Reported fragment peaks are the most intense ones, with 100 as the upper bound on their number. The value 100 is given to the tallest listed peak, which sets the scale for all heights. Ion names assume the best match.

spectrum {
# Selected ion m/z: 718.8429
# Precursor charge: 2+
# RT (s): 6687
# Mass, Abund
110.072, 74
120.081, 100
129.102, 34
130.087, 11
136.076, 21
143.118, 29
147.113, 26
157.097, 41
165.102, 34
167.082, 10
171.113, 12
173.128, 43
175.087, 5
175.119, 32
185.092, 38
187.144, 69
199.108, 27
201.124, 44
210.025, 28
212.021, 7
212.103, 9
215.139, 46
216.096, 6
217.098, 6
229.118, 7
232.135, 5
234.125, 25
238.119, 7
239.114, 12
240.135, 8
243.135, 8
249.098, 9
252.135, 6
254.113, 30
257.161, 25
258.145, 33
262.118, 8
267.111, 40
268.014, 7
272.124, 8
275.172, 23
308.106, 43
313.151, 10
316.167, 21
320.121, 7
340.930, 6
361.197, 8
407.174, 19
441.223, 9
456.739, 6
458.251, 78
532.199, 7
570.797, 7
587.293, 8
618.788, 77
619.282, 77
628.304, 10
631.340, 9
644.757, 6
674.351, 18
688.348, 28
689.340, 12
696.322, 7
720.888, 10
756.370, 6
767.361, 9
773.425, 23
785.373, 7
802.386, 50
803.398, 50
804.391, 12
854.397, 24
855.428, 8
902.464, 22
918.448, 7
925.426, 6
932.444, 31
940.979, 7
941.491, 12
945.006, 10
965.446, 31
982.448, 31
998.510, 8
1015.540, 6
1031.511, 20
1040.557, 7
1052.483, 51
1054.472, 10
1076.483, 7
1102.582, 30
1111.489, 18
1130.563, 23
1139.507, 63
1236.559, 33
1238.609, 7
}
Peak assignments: {"y1 +R": 175.119, "y2 +W": 361.197, "y3 +P": 458.251, "y4 +Q(+0.98)": 587.293, "y5 +T": 688.348, "y6 +N": 802.386, "y7 +Y": 965.446, "y8 +S": 1052.483, "y9 +S": 1139.507, "y10 +P": 1236.559, "y10^2": 618.788, "b2 +LS": 201.124, "b10": 1076.483, "y3-17": 441.223, "a2": 173.128, "int(SPS-18)": 254.113, "int(SPS)": 272.124, "immonium Y": 136.076}
Peptide call: LSPSSYNTQ(+0.98)PWR, secure
Chemical formula: C64H93N17O21; Calculated mass: 1435.6732 Da; Error: -1.4 ppm; Matched intensity: 29%; Cleavages seen: 10 of 11; Observed mass: 1435.671 Da

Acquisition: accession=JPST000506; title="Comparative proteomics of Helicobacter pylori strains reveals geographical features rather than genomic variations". Experimental condition: organism: Helicobacter pylori. Enzyme: trypsin.